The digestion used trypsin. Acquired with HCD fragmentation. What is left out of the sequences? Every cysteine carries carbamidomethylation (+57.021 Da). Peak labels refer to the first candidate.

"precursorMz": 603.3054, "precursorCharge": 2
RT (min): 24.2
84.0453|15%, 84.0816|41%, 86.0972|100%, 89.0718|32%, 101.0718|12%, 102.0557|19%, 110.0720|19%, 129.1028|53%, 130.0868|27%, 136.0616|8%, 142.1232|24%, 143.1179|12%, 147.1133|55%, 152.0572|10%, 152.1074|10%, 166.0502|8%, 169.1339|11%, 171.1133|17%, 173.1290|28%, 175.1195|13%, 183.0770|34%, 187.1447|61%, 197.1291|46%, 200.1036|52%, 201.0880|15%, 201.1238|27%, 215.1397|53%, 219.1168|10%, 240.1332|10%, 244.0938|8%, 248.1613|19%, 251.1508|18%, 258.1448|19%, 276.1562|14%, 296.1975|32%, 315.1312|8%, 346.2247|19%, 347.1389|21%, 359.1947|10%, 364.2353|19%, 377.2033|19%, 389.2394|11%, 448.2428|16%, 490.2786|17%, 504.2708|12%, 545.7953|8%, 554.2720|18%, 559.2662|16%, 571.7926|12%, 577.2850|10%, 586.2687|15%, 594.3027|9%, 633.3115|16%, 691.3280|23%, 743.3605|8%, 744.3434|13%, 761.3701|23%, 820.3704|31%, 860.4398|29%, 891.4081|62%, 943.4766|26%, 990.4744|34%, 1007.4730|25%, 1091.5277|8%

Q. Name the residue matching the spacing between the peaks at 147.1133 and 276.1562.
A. The difference is 129.0429, which corresponds to glutamate (E), residue mass 129.0426.

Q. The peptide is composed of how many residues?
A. Peptide length = 10 residues.

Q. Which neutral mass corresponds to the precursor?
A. M = (m/z − 1.00728) × 2 = 1204.596 Da.

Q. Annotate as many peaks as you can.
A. 147.11 is y1 +K, 276.16 is y2 +E, 377.20 is y3 +T, 545.80 is y9(2+), 129.10 is y1-H2O, 130.09 is y1-NH3, 258.14 is y2-H2O, 359.19 is y3-H2O, 201.12 is a2, 594.30 is precursor-H2O(2+), 84.05 is E-H2O immonium, 84.08 is K-NH3 immonium, 86.10 is L/I immonium, 102.06 is E immonium

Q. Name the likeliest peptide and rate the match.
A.
#1 DLERDSLTEK 95%
Apparently also in the isolation window: LTVAENEAETK/2 at m/z 602.81, with 215.14 is b2, 248.16 is y2, 448.24 is y4, 577.29 is y5, 691.33 is y6, 820.37 is y7, 891.41 is y8, 990.47 is y9, 1091.53 is y10